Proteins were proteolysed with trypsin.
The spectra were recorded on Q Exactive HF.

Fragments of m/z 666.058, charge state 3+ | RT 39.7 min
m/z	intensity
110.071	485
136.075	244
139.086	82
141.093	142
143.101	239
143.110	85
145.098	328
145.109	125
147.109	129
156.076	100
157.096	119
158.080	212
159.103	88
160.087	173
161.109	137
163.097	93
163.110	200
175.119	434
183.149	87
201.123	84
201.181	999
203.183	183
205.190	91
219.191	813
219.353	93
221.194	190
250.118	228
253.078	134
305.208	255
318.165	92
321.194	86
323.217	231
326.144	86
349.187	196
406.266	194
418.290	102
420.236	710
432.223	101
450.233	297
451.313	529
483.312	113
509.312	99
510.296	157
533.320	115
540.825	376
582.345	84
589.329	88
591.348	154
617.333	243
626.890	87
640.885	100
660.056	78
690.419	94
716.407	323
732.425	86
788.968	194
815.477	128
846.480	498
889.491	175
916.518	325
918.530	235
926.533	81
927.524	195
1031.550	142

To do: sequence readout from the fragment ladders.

The uncharged mass of the precursor at m/z 666.058 (3+) is 1995.152 Da.

y series, C-terminal residue first, counted from water plus a proton (19.018):
y1 175.119: +156.101 = R
y? 617.333: +442.214 = an unresolved gap
y? 716.407: +99.074 = V
y? 815.477: +99.070 = V
y? 916.518: +101.041 = T
y? 1031.550: +115.032 = D
Delta (MH+ - last y): 964.61 = an unresolved gap

Reading the b ions from the N-terminus, with a proton (1.007) as the start:
b1 420.236: +419.229 = D with the terminal +304.21
b2 533.320: +113.084 = L/I

From b 533.320, y 1031.550 and the neutral mass: 432.30 = K(+304.21)

Sequence with mass gaps: [iTRAQ8plex]-DLK[iTRAQ8plex]DTVV(442.214 Da)R. L stands for leucine or isoleucine, which have the same mass.

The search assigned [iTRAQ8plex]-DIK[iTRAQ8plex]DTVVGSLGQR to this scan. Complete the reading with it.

GSLGQ accounts for the 442.214 gap (calc. 442.218).
Peptide mass: 1995.157 Da (calculated).

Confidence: 99%
Ion assignments:
420.236	b1
175.119	y1
540.825	b4++
916.518	y9
716.407	y7
617.333	y6
788.968	y12++
591.348	b5++
1031.550	y10
815.477	y8
533.320	b2
483.312	b3++
640.885	b6++
690.419	b7++
732.425	y11++
582.345	b5-H2O++
660.056	parent-H2O+++